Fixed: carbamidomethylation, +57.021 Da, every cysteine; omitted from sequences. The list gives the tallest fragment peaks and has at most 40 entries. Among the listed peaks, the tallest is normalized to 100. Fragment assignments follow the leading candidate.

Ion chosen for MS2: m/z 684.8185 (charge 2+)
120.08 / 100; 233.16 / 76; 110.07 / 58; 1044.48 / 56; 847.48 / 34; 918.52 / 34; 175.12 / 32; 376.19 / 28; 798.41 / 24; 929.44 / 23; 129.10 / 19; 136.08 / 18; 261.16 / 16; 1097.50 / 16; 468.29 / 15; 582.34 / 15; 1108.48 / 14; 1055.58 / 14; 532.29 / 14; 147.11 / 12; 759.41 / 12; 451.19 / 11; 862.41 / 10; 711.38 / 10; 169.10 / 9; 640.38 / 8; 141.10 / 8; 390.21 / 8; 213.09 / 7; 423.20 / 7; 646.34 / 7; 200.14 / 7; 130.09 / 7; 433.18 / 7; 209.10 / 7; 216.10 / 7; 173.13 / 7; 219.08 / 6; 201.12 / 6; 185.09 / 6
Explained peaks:
* 175.12 = y1
* 532.29 = y4
* 646.34 = y5
* 862.41 = y7
* 1108.48 = y9
* 261.16 = b2
* 376.19 = b3
* 468.29 = y4-CH4SO
* 582.34 = y5-CH4SO
* 711.38 = y6-CH4SO
* 798.41 = y7-CH4SO
* 1044.48 = y9-CH4SO
* 233.16 = a2
* 120.08 = imm. F
Best match: FIDMSENPIM(ox)R
Estimated confidence: firm
Modified residues: oxidation on M10 | Matched intensity: 54% | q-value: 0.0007 | Order not fixed by the main ion series: F1-I2, S5-E6, P8-M10

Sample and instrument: Organisms in this study: Spodoptera frugiperda and Trichoplusia ni. Sample details: strain: Sf21; material: cells; extract: tryptic peptides, high pH reversed-phase prefractionated; method: MaxQuant Andromeda peak list, HCD FTMS. Enzyme: trypsin. These are deconvoluted peaks, so an ion of higher charge, the precursor included, can appear at its 1+ m/z.